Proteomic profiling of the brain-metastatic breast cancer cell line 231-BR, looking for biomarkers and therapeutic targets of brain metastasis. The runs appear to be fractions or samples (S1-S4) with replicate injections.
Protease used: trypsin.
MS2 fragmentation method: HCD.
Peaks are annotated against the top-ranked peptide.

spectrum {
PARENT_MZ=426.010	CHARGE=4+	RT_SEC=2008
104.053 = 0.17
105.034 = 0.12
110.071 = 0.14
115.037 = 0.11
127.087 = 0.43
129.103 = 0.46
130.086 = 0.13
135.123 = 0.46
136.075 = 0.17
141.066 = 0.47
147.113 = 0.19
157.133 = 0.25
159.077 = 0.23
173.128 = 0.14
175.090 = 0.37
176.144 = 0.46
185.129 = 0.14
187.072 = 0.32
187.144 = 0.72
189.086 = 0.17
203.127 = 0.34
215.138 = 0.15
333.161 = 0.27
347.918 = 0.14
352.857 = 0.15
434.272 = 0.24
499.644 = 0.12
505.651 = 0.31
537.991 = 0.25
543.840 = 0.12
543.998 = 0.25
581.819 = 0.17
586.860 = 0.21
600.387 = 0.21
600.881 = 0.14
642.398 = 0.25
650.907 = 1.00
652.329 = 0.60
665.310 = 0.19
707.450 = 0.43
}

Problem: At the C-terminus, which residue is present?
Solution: It is lysine (K).

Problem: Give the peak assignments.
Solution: 147.113 is y1+, 543.840 is y8++, 600.387 is y9++, 650.907 is y10++, 434.272 is y10+++, 707.450 is y11++, 505.651 is y12+++, 543.998 is y13+++, 187.072 is b2+, 129.103 is y1-H2O+, 130.086 is y1-NH3+, 642.398 is y10-NH3++, 159.077 is a2+

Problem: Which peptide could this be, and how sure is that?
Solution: ADTLTLKERERLKK 90%

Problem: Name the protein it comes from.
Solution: Septin-2 (SEPTIN2, Q15019), residues 184 to 197.

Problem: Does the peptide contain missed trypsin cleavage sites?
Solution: Missed cleavage count: 4; located after K7, R9, R11 and K13.